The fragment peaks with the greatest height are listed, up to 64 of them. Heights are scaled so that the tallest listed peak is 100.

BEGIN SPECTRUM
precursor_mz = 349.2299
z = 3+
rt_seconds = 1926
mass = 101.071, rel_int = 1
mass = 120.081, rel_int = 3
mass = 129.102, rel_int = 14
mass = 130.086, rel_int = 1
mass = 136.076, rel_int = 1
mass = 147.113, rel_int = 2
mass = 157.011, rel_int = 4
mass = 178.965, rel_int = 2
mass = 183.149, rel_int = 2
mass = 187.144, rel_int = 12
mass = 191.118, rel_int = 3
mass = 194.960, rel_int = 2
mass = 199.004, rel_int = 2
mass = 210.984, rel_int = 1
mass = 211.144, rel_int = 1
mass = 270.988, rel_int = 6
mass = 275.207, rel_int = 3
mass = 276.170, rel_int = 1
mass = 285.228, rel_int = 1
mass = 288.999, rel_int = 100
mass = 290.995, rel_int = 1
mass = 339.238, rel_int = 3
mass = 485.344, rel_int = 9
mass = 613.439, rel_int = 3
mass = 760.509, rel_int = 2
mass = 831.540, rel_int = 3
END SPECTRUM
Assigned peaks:
120.081 → immonium F
129.102 → y1-H2O+
130.086 → y1-NH3+
147.113 → y1+
187.144 → a2+
275.207 → y2+
339.238 → KPI internal
485.344 → y4+
613.439 → y5+
760.509 → y6+
831.540 → y7+
Match: TLAFKPIKK (confidence 0.99)
Chemical formula: C51H88N12O11
Intensity explained: 30%
Bond coverage: 6 of 8
Species: Homo sapiens
Precursor neutral mass: 1044.668 Da
Order not shown by the fragments: T1-L2, P6-I7

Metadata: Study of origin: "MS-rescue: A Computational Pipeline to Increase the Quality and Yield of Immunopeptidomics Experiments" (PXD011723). The sample derives from Homo sapiens. Detergent lysis, W6/32 anti-HLA class I immunoprecipitation, acid elution, reversed-phase prefractionation pooled into two fractions (odd/even), nano-UPLC-MS/MS on Orbitrap Fusion Lumos, unspecific cleavage, label-free. Recorded for this sample: strain: Jurkat; material: cells; health: T-cell acute lymphoblastic leukemia; treatment: lysis with sodium deoxycholate; dose: 0.25% (w/v); extract: HLA class I immunoprecipitation (W6/32); fraction: pooled even fractions. The peptides were not produced by a protease digestion step. Acquisition was done on Orbitrap Fusion Lumos.